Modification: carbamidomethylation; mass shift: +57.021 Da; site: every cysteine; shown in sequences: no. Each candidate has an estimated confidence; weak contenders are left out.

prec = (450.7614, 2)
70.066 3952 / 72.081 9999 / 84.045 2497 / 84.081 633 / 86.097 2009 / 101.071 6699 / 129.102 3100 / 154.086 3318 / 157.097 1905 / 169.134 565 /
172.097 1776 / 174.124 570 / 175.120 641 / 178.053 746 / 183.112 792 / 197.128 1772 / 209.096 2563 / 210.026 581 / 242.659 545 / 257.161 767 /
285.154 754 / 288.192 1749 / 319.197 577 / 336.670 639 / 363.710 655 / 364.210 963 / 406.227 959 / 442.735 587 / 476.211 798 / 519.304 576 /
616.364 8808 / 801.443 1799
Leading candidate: VGQPLSTAK [0.99]
Modifications: none
Precursor mass error: +0.7 ppm
Intensity explained: 70%
From protein: Vitamin B12-dependent ribonucleotide reductase (RAM_12180, A0A9R0NUM4)
Position in protein: 699-707
Precursor neutral mass: 899.508 Da
Order not shown by the fragments: P4-L5, T7-K9
Fragment matches:
70.066 3952 <imm(P)> / 72.081 9999 <imm(V)> / 84.045 2497 <imm(Q-NH3)> / 84.081 633 <imm(K-NH3)> / 86.097 2009 <imm(L/I)> / 101.071 6699 <imm(Q)> / 129.102 3100 <a2> / 154.086 3318 <?> / 157.097 1905 <b2> / 169.134 565 <?> /
172.097 1776 <?> / 174.124 570 <?> / 175.120 641 <?> / 178.053 746 <?> / 183.112 792 <?> / 197.128 1772 <?> / 209.096 2563 <?> / 210.026 581 <?> / 242.659 545 <?> / 257.161 767 <a3> /
285.154 754 <b3> / 288.192 1749 <?> / 319.197 577 <y3> / 336.670 639 <?> / 363.710 655 <y7-H2O++> / 364.210 963 <?> / 406.227 959 <y4> / 442.735 587 <?> / 476.211 798 <?> / 519.304 576 <?> /
616.364 8808 <y6> / 801.443 1799 <y8>

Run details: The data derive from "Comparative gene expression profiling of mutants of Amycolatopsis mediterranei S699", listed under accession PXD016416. Sample from Amycolatopsis mediterranei S699. Cells lysed in SDS/DTT buffer with heat-freeze cycles and bead beating, acetone/TCA precipitation, trypsin digestion (in-solution or in-gel), nanoLC C18 reversed-phase with data-dependent MS/MS on an Orbitrap. Sample conditions: material: cells. For digestion, trypsin was used. Measured on Q Exactive.